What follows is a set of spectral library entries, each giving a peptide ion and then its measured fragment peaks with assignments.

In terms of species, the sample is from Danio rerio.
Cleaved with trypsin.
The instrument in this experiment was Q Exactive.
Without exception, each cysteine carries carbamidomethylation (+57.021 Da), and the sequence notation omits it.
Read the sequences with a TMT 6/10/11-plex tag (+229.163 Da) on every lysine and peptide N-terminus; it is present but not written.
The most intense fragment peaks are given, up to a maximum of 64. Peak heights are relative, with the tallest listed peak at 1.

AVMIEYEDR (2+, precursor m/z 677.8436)
100.097: 0.047
102.055: 0.103 "Imm-E"
104.053: 0.045 "Imm-M"
110.072: 0.075
112.087: 0.073 "Imm-R-NH3"
115.087: 0.042
116.071: 0.118
120.081: 0.120
136.076: 0.302 "Imm-Y"
158.056: 0.059
158.092: 0.202 "y1-NH3"
173.150: 0.068
175.119: 0.966 "y1"
175.157: 0.068
186.153: 0.072
188.160: 0.096
217.137: 0.083 "int. MI-CO"
229.167: 0.042
230.170: 1.000 "intact tag"
231.116: 0.062 "int. VM"
243.134: 0.052 "int. IE"
243.153: 0.042
245.132: 0.076 "int. MI"
247.107: 0.051
248.181: 0.108
249.098: 0.060
255.108: 0.044
265.119: 0.100 "int. EY-CO"
273.119: 0.106 "y2-NH3"
273.212: 0.257 "a1"
290.146: 0.404 "y2"
293.113: 0.063 "int. EY"
301.207: 0.480 "b1"
302.154: 0.039
315.259: 0.042
320.136: 0.056
343.254: 0.053
372.281: 0.150 "a2"
374.174: 0.045 "int. MIE"
376.276: 0.170
384.151: 0.070
400.276: 0.500 "b2"
419.188: 0.041 "y3"
458.281: 0.122
489.358: 0.036
503.321: 0.083 "a3"
531.316: 0.705 "b3"
547.214: 0.037
565.225: 0.076 "y4-NH3"
582.252: 0.306 "y4"
601.387: 0.112
616.407: 0.064 "a4"
644.400: 0.333 "b4"
711.295: 0.062 "y5"
745.446: 0.061 "a5"
773.442: 0.469 "b5"
824.379: 0.073 "y6"
898.555: 0.041
936.505: 0.064 "b6"
955.417: 0.114 "y7"
1054.486: 0.123 "y8"
1125.521: 0.103
1180.544: 0.102
1197.565: 0.390
How sure: high, 99%

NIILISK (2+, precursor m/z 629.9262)
103.390: 0.184
110.072: 0.391
190.094: 0.212
230.171: 1.000 "intact tag"
344.214: 0.978 "b1"
429.304: 0.309 "a2"
457.299: 0.390 "b2"
463.310: 0.241 "y2"
570.383: 0.379 "b3"
611.559: 0.219
683.466: 0.270 "b4"
How sure: fairly high, 95%